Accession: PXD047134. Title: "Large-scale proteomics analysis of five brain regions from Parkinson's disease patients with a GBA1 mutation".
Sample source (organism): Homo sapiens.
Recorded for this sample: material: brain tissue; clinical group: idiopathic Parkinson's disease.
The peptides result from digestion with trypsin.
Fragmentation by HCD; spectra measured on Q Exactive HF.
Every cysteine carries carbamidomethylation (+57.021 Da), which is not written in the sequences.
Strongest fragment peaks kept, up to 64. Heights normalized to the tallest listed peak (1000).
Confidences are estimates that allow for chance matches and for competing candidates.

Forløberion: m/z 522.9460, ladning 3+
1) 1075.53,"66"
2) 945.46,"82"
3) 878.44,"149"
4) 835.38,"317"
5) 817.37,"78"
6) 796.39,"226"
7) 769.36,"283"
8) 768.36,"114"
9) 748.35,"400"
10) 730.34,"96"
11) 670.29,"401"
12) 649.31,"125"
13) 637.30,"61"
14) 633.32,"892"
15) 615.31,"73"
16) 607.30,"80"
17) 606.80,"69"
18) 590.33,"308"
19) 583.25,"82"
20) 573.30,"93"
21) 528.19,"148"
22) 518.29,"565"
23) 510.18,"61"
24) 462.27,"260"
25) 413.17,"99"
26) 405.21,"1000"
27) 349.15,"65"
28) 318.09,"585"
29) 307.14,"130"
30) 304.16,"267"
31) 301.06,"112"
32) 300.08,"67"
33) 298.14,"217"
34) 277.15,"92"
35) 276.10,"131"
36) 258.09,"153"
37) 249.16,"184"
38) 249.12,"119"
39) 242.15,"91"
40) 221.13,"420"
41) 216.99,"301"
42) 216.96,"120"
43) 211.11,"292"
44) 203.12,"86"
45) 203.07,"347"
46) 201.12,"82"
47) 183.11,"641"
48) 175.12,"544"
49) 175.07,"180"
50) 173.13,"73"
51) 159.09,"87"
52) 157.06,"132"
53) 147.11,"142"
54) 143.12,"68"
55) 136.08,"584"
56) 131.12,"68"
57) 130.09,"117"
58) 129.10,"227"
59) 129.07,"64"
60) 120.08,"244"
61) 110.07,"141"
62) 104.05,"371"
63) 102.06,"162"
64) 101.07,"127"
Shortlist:
1) IQIHQEEVQSSLR (prob. 0.90)
PTMs: none
Chemical formula: C66H111N21O23
Share of listed intensity explained: 15%
Bond coverage: 7 of 12
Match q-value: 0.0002
Organism: Homo sapiens
Matched peaks: y1 = 175.12; y4 = 462.27; y5 = 590.33; y9 = 1075.53; y10++ = 606.80; b2 = 242.15; b7 = 878.44; y5-NH3 = 573.30; immonium Q = 101.07; immonium E = 102.06; immonium H = 110.07; y10++ isotope = 607.30
Likely co-fragmented peptide: GSMVSFECK/2 at m/z 522.73, with y1 = 147.11; b3 = 276.10; y2 = 307.14; y4 = 583.25; y5 = 670.29; y6 = 769.36